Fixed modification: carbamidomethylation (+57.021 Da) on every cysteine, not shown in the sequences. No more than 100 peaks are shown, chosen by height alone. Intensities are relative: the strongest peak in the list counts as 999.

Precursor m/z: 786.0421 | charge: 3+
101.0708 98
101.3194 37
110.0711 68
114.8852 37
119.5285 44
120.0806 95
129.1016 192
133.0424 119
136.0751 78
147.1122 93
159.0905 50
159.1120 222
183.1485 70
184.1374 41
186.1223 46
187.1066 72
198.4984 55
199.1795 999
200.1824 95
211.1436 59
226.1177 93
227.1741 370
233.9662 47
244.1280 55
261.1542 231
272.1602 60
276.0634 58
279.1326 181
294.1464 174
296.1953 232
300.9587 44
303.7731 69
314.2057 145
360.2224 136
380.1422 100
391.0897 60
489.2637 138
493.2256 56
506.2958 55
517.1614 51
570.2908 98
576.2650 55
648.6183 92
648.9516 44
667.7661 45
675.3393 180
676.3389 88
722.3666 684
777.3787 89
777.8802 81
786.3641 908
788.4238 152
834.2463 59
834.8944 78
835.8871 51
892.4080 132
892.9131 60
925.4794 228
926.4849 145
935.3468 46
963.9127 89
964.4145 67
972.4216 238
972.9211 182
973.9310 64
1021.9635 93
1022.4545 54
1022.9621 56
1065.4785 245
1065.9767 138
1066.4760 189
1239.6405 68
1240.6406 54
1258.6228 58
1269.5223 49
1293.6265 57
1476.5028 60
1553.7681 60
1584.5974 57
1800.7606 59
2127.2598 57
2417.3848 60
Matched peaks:
| m/z | ion |
|---|---|
| 147.1122 | y1 |
| 261.1542 | y2 |
| 360.2224 | y3 |
| 489.2637 | y4 |
| 675.3393 | y5 |
| 788.4238 | y6 |
| 925.4794 | y7 |
| 1239.6405 | y10 |
| 1553.7681 | y13 |
| 777.3787 | y13²⁺ |
| 834.8944 | y14²⁺ |
| 892.4080 | y15²⁺ |
| 972.4216 | y16²⁺ |
| 1021.9635 | y17²⁺ |
| 1065.4785 | y18²⁺ |
| 227.1741 | b2 |
| 314.2057 | b3 |
| 129.1016 | y1-H2O |
| 244.1280 | y2-NH3 |
| 963.9127 | y16-NH3²⁺ |
| 296.1953 | b3-H2O |
| 199.1795 | a2 |
| 159.1120 | int SV-CO |
| 187.1066 | int SV |
| 276.0634 | int CD |
| 391.0897 | int CDD |
| 101.0708 | imm(Q) |
| 110.0711 | imm(H) |
| 133.0424 | imm(C(cam)) |
| 159.0905 | imm(W) |
| 200.1824 | a2 iso1 |
| 676.3389 | y5 iso1 |
| 777.8802 | y13²⁺ iso1 |
| 892.9131 | y15²⁺ iso1 |
| 926.4849 | y7 iso1 |
| 964.4145 | y16-NH3²⁺ iso1 |
| 972.9211 | y16²⁺ iso1 |
| 1065.9767 | y18²⁺ iso1 |
| 1066.4760 | y18²⁺ iso2 |
| 1240.6406 | y10 iso1 |
Hits:
- IISVCDDGEQNSIHLWEVNK, probability 90%
Modified residues: only the fixed ones
Elemental formula: C101H158N28O35S
Calculated monoisotopic mass: 2355.1165 Da
Cleavages seen: 14 of 19
Protein: Lethal(2) giant larvae protein homolog 1-like isoform X1 (LOC116296285, A0A6P8I5D4)
Protein positions: 93-112
Order not shown by the fragments: G8-Q10, N11-I13

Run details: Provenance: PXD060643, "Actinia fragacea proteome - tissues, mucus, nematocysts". Sample origin: Actinia fragacea. Recorded for this sample: extract: SDT buffer protein extract, trypsin digest. Proteins were cut into peptides with trypsin. Mass spectrometer: Q Exactive HF.